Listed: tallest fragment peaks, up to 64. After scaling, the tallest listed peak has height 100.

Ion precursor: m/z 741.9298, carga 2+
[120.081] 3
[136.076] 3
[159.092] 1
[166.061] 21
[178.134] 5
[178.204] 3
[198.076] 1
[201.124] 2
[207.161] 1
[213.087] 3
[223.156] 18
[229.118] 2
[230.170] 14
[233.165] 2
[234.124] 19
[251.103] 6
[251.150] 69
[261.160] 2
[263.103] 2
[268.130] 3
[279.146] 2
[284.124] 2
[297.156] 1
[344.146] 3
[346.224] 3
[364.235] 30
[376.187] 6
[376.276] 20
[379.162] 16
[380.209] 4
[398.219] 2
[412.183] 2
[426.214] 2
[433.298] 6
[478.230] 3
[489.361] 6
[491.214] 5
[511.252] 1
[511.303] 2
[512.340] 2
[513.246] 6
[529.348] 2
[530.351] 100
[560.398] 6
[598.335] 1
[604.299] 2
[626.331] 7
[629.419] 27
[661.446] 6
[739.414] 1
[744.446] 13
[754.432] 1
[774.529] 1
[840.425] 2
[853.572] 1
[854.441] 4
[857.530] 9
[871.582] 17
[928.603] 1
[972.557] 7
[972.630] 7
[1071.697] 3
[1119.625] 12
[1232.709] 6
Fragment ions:
ion	m/z
Imm-F	120.081
DI-CO internal	201.124
a2	223.156
DI internal	229.118
tag ion	230.170
LF-CO internal	233.165
b2	251.150
LF internal	261.160
FD internal	263.103
DID internal	344.146
b3-H2O	346.224
b3	364.235
LFD internal	376.187
y1	376.276
HLF internal	398.219
y2	433.298
FDID internal	491.214
b4	511.303
y3-H2O	512.340
HLFD internal	513.246
y3	530.351
a5	598.335
b5	626.331
y4	629.419
b6	739.414
y5	744.446
b7	854.441
y6	857.530
y7	972.557
y8	1119.625
y9	1232.709
Leading candidate: IHLFDIDVPGK(+229.16) (confident)
Bonds covered: 9 of 10 | Organism: Mus musculus | Neutral mass: 1481.845 Da | Stretches of unproven order: I1-H2

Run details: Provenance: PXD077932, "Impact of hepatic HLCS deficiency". Organism: Mus musculus. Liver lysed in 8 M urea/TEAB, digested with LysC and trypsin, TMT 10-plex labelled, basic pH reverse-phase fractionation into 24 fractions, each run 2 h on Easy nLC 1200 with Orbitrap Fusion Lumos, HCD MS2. The sample: run type: fraction series; material: liver; genotype: Hlcs floxed; time: 24 h fasted; tmt mix: eGFP-injected control and iCre-injected Hlcs liver knockout; fraction: 4. Peptides were produced with trypsin as the protease. Precursors were fragmented using HCD; instrument: Orbitrap Fusion Lumos.